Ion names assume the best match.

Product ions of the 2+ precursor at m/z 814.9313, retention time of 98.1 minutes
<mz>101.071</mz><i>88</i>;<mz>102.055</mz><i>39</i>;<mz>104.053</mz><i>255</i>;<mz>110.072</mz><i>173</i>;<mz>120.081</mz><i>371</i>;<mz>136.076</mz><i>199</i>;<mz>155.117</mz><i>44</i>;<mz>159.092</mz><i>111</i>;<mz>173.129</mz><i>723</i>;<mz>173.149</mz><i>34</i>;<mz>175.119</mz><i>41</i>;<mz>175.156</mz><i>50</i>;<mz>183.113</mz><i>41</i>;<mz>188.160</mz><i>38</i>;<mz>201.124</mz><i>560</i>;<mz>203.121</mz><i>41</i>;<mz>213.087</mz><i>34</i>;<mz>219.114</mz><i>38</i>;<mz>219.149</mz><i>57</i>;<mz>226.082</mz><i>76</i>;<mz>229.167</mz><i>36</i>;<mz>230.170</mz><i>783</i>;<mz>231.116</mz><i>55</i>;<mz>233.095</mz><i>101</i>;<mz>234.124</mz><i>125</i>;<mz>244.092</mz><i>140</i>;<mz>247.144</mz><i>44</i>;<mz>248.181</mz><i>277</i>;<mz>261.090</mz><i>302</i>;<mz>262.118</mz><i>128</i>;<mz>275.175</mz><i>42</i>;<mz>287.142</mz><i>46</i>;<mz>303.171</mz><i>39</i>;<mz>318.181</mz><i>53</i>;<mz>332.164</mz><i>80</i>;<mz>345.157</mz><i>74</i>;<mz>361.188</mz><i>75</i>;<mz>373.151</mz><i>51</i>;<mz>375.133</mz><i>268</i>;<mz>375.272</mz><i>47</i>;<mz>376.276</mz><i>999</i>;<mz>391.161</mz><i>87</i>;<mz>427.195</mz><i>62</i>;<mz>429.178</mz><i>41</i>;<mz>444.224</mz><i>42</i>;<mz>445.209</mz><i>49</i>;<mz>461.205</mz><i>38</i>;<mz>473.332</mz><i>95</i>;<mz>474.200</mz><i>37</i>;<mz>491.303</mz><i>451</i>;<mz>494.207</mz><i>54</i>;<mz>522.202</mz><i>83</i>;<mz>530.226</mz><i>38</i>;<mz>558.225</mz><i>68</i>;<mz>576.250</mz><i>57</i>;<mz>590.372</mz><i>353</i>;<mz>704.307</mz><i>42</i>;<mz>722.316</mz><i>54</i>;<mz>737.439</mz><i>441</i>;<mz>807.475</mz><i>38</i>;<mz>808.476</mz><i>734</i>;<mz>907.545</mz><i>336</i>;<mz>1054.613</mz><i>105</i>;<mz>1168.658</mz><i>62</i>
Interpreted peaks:
y1 +K(+229.16)	376.276
y2 +D	491.303
y3 +V	590.372
y4 +F	737.439
y5 +A	808.476
y6 +V	907.545
y7 +F	1054.613
y8 +N	1168.658
b2 +TV	201.124
b3 +M	332.164
b4 +E	461.205
b6 +NF	722.316
b2-H2O	183.113
b5-NH3	558.225
b6-H2O	704.307
a2	173.129
internal VM-CO	203.121
internal AF	219.114
internal FV-CO	219.149
internal EN-H2O	226.082
internal VM	231.116
internal ME-CO	233.095
internal NF-CO	234.124
internal EN	244.092
internal FV	247.144
internal ME	261.090
internal NF	262.118
internal FVA	318.181
internal NFV	361.188
internal ENF-H2O	373.151
internal MEN	375.133
internal ENF	391.161
internal VMEN	474.200
internal MENF	522.202
E immonium	102.055
M immonium	104.053
F immonium	120.081
whole tag	230.170
Leading candidate: TVMENFVAFVDK(+229.16)
ID confidence: 99%
Alternative assignments: none found
Modifications: a TMT 6/10/11-plex tag on K12; Elemental formula: C72[13C]4H118N15[15N]O21S; Calculated mass: 1627.8483 Da; Error: -0.1 ppm; Matched intensity: 82%; Bonds covered: 10 of 11; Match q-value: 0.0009; Protein match: Albumin (ALB, P02769); Protein's organism: Bos taurus; Order not shown by the fragments: T1-V2

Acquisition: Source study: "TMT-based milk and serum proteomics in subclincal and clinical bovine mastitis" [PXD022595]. Sample: Bos taurus. Sample details: material: serum. Enzyme used for proteolysis: trypsin. The measurements were made on Q Exactive.